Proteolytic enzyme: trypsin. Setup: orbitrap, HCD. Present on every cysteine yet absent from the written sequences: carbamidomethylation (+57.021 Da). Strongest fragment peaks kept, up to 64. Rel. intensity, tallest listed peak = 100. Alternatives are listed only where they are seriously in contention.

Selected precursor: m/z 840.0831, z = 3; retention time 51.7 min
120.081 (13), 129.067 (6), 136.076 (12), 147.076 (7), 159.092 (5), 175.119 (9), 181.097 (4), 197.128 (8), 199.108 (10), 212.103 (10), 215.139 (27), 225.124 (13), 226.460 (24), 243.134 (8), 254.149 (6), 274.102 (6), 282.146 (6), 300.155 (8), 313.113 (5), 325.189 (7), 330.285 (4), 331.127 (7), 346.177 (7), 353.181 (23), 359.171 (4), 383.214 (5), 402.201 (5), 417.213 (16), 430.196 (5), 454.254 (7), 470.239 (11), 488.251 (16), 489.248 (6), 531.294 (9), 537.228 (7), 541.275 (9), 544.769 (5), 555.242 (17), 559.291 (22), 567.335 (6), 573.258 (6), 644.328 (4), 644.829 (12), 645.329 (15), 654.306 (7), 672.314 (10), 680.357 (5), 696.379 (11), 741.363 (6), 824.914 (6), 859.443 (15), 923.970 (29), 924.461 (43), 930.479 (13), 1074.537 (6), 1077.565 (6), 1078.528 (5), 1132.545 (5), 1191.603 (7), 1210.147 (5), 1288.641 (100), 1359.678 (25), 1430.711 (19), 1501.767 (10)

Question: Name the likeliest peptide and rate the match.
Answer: ELGASDVPTFAAAPNFAYELAAHR
Confidence in the match: almost certain

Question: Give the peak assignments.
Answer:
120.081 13 immonium F
129.067 6 int. GA
136.076 12 immonium Y
147.076 7 n/a
159.092 5 n/a
175.119 9 y1
181.097 4 int. PT-H2O
197.128 8 int. VP
199.108 10 int. PT
212.103 10 int. PN
215.139 27 a2
225.124 13 b2-H2O
226.460 24 n/a
243.134 8 b2
254.149 6 n/a
274.102 6 int. ASD
282.146 6 b3-H2O
300.155 8 b3
313.113 5 n/a
325.189 7 n/a
330.285 4 n/a
331.127 7 int. GASD
346.177 7 int. PTF
353.181 23 b4-H2O
359.171 4 int. PNF
383.214 5 y3
402.201 5 n/a
417.213 16 int. PTFA
430.196 5 n/a
454.254 7 y4
470.239 11 n/a
488.251 16 int. PTFAA
489.248 6 n/a
531.294 9 n/a
537.228 7 n/a
541.275 9 n/a
544.769 5 n/a
555.242 17 b6-H2O
559.291 22 int. PTFAAA
567.335 6 y5
573.258 6 b6
644.328 4 a7
644.829 12 y11(2+)
645.329 15 y11(2+)+i
654.306 7 b7-H2O
672.314 10 b7
680.357 5 y12(2+)
696.379 11 y6
741.363 6 n/a
824.914 6 y15(2+)
859.443 15 y7
923.970 29 y17(2+)
924.461 43 n/a
930.479 13 y8
1074.537 6 y20(2+)
1077.565 6 y9
1078.528 5 n/a
1132.545 5 n/a
1191.603 7 y10
1210.147 5 n/a
1288.641 100 y11
1359.678 25 y12
1430.711 19 y13
1501.767 10 y14

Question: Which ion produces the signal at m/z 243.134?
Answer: The peak at m/z 243.134 is assigned to b2, which represents the first 2 residues (EL), charge 1+.

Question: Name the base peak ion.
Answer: That peak, m/z 1288.641, is y11: the last 11 residues (PNFAYELAAHR), charge 1+.